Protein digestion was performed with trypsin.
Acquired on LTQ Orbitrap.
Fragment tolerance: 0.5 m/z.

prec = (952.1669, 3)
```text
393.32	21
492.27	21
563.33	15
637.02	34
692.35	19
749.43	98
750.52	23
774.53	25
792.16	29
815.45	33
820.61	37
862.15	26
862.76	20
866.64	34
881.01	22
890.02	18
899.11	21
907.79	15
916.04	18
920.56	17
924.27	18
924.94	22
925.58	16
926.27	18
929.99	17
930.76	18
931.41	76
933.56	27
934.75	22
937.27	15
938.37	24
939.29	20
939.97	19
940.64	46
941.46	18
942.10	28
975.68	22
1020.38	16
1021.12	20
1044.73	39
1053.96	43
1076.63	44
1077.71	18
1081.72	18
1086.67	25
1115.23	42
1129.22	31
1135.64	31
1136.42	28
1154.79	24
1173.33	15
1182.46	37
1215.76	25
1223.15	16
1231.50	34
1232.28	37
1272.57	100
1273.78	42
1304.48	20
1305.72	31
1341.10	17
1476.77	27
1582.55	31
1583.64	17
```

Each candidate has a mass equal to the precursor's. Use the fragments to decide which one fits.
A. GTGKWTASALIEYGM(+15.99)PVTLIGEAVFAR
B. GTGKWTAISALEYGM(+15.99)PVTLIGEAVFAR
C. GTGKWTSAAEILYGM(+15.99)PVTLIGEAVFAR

B (GTGKWTAISALEYGM(+15.99)PVTLIGEAVFAR). Matched fragment ions of the b and y series: 24 for A, 26 for B and 23 for C.

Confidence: very high, 99%
Peak annotations: y12 1272.57 | y7 749.43 | b18-H2O++ 931.41 | b18++ 940.64 | y10 1076.63 | b20++ 1053.96 | b20-H2O++ 1044.73 | y15++ 820.61 | b23++ 1182.46 | y12++ 637.02 | b24++ 1231.50 | b8 815.45 | b15++ 792.16 | y14 1476.77 | b11 1086.67 | b12 1215.76 | y7 isotope 750.52 | y9 975.68 | y3 393.32 | y4 492.27 | y6 692.35 | b17++ 890.02 | y10 isotope 1077.71 | b26++ 1341.10 | y19++ 1020.38 | y5 563.33 | b23-H2O++ 1173.33